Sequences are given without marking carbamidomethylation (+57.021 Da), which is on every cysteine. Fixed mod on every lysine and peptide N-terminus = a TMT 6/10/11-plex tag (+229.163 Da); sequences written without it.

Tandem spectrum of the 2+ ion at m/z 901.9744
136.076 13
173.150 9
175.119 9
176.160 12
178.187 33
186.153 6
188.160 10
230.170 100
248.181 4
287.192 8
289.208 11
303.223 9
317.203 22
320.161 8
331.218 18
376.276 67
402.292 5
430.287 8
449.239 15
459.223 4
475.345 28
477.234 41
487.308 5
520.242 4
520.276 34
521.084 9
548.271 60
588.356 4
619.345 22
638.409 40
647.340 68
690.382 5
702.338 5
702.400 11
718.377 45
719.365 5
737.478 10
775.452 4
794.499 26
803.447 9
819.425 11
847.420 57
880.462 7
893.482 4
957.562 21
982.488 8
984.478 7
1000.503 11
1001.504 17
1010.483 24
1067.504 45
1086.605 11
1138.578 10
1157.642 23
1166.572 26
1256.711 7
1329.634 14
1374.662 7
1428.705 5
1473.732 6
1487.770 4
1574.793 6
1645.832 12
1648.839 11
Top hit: TVGTNTPPSPGFGWR
Certainty: very likely, 90%
Modifications: only the fixed ones
Chemical formula: C79[13C]4H124N21[15N]O23
Calculated monoisotopic mass: 1801.9314 Da
Explained intensity: 18%
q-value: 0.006
Protein: Tensin-1 (TNS1, Q9HBL0)
Protein's organism: Homo sapiens
Precursor neutral mass: 1801.934 Da
Order not fixed by the main ion series: P7-S9, P10-W14
Explained peaks: y1 at 175.119, cleaved tag at 230.170, a1 at 303.223, b1 at 331.218, a2 at 402.292, b2 at 430.287, b3 at 487.308, b4 at 588.356, y6-NH3 at 702.338, b5 at 702.400, y6 at 719.365, a6 at 775.452, b6 at 803.447, y9-H2O at 982.488, y9 at 1000.503
Another precursor seems to contribute: SCAVAEYGVYVK, 2+, precursor 902.49. Ions: y1 at 376.276, y2 at 475.345, b2 at 477.234, b3 at 548.271, y3 at 638.409, b4 at 647.340, b5 at 718.377, y4 at 737.478, y5 at 794.499, b6 at 847.420, y6 at 957.562, b7 at 1010.483, b8 at 1067.504, y7 at 1086.605, y8 at 1157.642, b9 at 1166.572, y9 at 1256.711, b10 at 1329.634, b11 at 1428.705, y11 at 1487.770

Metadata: Source species: Homo sapiens. The sample was digested using trypsin. Acquisition details: instrument Q Exactive, fragmentation HCD.